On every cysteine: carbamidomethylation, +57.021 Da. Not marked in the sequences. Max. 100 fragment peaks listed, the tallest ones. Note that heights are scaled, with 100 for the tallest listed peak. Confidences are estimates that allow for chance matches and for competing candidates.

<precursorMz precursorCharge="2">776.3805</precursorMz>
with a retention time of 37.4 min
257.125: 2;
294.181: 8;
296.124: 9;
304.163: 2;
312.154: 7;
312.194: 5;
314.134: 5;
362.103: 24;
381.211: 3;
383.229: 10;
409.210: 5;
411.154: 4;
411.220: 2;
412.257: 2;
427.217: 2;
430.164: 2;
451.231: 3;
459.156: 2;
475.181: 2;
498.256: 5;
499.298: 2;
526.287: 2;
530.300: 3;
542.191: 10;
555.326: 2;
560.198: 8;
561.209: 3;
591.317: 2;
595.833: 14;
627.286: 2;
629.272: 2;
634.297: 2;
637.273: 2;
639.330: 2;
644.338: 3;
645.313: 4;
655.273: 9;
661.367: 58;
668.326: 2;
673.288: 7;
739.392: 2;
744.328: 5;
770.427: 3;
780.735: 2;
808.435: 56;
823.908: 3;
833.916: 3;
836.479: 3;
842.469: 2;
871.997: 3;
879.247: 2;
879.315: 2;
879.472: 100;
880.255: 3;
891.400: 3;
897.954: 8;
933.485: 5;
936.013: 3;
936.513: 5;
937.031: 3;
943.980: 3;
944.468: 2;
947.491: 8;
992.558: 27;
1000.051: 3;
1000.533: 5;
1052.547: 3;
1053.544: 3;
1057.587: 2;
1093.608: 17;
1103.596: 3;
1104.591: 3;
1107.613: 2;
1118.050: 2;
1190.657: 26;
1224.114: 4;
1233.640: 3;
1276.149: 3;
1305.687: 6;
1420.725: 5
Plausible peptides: {"MDDPTIAFPLFER": "high"}
Mods: none | Share of listed intensity explained: 73% | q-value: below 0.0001 | Source protein: Amidohydrolase family protein (MXAN_0094, Q1DG46) | Residues: 158-170 | Taxon: Myxococcus xanthus | Precursor neutral mass: 1550.746 Da | Stretches of unproven order: P9-L10, E12-R13
Peak labels: y2 at 304.163, y3 at 451.231, y5 at 661.367, y6 at 808.435, y7 at 879.472, y8 at 992.558, y9 at 1093.608, y10 at 1190.657, y10^2 at 595.833, y11 at 1305.687, y12 at 1420.725, b3 at 362.103, b4 at 459.156, b5 at 560.198, b6 at 673.288, b7 at 744.328, b8 at 891.400, y5-NH3 at 644.338, b5-H2O at 542.191, b6-H2O at 655.273, int(PTI-H2O) at 294.181, int(DPT-H2O) at 296.124, int(PTI) at 312.194, int(DPT) at 314.134, int(PTIA) at 383.229, int(DPTI) at 427.217, int(PTIAF) at 530.300

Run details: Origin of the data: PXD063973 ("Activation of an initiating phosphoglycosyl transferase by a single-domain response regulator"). The sample under study is from Myxococcus xanthus DK 1622. Protease for the digest: trypsin. Mass spectrometer Orbitrap Exploris 480, fragmentation HCD.